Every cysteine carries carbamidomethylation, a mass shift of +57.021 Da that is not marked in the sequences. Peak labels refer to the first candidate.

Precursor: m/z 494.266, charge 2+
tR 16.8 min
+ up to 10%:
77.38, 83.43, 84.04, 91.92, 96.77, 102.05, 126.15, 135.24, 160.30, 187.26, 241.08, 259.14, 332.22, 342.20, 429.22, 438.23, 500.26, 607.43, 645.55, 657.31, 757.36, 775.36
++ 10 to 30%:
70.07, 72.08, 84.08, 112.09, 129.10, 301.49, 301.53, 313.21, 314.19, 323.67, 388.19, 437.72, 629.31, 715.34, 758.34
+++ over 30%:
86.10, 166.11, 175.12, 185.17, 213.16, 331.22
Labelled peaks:
175.12 y1+ +R
331.22 y2+ +R
259.14 y4++ +AD
323.67 y5++ +E
775.36 y6+ +E
388.19 y6++
437.72 y7++ +V
213.16 b2+ +LV
342.20 b3+ +E
657.31 b6+ +EAD
313.21 y2-H2O+
314.19 y2-NH3+
429.22 y3-NH3+
500.26 y4-NH3+
629.31 y5-NH3+
757.36 y6-H2O+
758.34 y6-NH3+
185.17 a2+
72.08 imm. V
84.04 imm. E-H2O
86.10 imm. L/I
102.05 imm. E
112.09 imm. R-NH3
Shortlist:
1) LVEEADRR | 0.99
Mods: none | Elemental formula: C40H70N14O15 | Calculated monoisotopic mass: 986.5145 Da | Intensity explained: 70% | Cleavages seen: 6 of 7 | Species: Streptomyces peucetius | Observed mass: 986.517 Da | Order not fixed by the main ion series: A5-D6

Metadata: Origin (species): Streptomyces peucetius subsp. caesius. Peptides were produced with trypsin as the protease. The measurements used Q Exactive HF as the mass spectrometer and HCD for fragmentation.